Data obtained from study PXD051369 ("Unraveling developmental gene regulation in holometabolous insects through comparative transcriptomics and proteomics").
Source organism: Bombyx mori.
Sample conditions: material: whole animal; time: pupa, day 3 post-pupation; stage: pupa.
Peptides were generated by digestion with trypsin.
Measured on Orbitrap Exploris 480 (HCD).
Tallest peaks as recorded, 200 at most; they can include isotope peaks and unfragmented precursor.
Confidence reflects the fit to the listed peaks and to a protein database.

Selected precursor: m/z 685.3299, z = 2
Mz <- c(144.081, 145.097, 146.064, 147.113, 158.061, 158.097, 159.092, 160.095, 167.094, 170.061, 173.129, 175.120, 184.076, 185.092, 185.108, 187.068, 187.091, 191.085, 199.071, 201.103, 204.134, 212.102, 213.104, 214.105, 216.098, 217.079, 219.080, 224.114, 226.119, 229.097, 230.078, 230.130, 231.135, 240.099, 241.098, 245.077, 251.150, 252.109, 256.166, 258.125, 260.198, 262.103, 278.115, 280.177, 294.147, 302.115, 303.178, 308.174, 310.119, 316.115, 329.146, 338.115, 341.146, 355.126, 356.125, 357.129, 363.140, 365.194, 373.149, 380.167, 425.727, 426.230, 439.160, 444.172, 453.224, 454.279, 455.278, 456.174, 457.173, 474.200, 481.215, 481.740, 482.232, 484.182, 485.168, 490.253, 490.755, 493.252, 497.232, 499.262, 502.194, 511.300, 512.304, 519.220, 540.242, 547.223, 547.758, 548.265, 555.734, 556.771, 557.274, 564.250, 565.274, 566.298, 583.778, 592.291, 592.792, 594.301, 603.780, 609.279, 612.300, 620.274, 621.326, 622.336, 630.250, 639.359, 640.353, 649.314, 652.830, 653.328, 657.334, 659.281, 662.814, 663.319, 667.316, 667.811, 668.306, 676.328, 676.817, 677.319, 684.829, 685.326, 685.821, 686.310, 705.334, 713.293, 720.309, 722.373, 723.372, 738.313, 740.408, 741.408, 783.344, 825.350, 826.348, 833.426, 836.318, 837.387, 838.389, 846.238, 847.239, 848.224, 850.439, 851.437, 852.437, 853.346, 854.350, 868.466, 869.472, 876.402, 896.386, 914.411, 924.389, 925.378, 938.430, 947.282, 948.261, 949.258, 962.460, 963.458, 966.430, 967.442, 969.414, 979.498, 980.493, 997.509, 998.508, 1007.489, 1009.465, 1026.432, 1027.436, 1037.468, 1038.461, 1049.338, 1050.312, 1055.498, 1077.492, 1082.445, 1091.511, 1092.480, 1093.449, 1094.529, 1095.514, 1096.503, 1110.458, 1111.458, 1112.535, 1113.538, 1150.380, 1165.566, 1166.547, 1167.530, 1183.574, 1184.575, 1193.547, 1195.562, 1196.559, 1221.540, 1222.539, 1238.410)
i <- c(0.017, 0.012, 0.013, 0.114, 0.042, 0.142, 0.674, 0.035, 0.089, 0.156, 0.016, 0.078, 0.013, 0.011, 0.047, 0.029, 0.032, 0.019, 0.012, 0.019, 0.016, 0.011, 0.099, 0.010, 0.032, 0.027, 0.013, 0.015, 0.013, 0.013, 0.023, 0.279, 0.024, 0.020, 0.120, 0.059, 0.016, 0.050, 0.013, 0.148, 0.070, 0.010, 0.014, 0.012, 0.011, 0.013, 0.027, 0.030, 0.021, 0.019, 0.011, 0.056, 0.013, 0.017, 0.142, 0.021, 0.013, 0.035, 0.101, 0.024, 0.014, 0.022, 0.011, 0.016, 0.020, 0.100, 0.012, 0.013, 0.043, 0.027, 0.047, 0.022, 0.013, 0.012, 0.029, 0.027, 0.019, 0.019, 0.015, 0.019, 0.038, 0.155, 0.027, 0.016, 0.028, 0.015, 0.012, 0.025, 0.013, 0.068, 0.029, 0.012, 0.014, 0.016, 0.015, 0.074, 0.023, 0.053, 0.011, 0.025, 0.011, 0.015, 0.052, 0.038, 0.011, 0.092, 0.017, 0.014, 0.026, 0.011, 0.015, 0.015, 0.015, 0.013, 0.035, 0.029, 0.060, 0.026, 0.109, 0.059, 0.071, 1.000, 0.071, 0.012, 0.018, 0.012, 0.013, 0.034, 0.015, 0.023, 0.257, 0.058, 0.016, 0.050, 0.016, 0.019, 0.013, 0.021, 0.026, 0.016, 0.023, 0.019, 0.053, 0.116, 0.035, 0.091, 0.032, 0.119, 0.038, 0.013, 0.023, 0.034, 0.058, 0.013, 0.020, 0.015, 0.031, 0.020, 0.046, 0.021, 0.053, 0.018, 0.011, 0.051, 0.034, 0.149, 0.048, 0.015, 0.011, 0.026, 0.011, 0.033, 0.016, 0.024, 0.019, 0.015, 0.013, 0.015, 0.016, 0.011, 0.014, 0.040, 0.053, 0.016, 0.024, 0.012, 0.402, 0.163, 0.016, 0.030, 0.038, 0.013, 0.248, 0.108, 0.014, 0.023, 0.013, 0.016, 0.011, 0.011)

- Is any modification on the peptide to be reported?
  Yep: carbamidomethylation on H9.

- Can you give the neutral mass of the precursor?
  It comes to 1368.645 Da, via (m/z − 1.00728) × 2.

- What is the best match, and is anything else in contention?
  WADEQTQGH(cam)IK, 90%

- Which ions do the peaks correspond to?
  y1 = 147.113; Imm-W = 159.092; Imm-W isotope = 160.095; GH(cam)-CO internal = 224.114; a2 = 230.130; a2 isotope = 231.135; DE internal = 245.077; GH(cam) internal = 252.109; b2 = 258.125; y2 = 260.198; H(cam)I-CO internal = 280.177; H(cam)I internal = 308.174; ADE internal = 316.115; GH(cam)I internal = 365.194; b3 = 373.149; QGH(cam) internal = 380.167; y7-H2O 2+ = 425.727; ADEQ internal = 444.172; y3 = 454.279; y3 isotope = 455.278; a4 = 474.200; TQGH(cam) internal = 481.215; b4-H2O = 484.182; y8-H2O 2+ = 490.253; y8-H2O 2+ isotope = 490.755; QGH(cam)I internal = 493.252; y8 2+ = 499.262; b4 = 502.194; y4 = 511.300; y4 isotope = 512.304; b9-NH3 2+ = 547.223; b9 2+ = 555.734; y9 2+ = 556.771; y9 2+ isotope = 557.274; y10-NH3 2+ = 583.778; y10 2+ = 592.291; y10 2+ isotope = 592.792; b5 = 630.250; y5 = 639.359; precursor-H2O 2+ = 676.328; precursor-NH3 2+ = 676.817; precursor-NH3 2+ isotope = 677.319; precursor 2+ = 685.326; b6-H2O = 713.293; y6 = 740.408; y6 isotope = 741.408; y7-NH3 = 851.437; y7-NH3 isotope = 852.437; y7 = 868.466; y7 isotope = 869.472; y8-H2O = 979.498; y8-H2O isotope = 980.493; y8 = 997.509; y8 isotope = 998.508; y9-H2O = 1094.529; y9-NH3 = 1095.514; b9 = 1110.458; b9 isotope = 1111.458; y9 = 1112.535; y9 isotope = 1113.538; y10-H2O = 1165.566; y10-NH3 = 1166.547; y10 = 1183.574; y10 isotope = 1184.575

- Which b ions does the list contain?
  b2, b3, b4, b5 and b9.

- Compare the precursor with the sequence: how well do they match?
  Theoretical m/z = 685.3284, thus error = +2.2 ppm.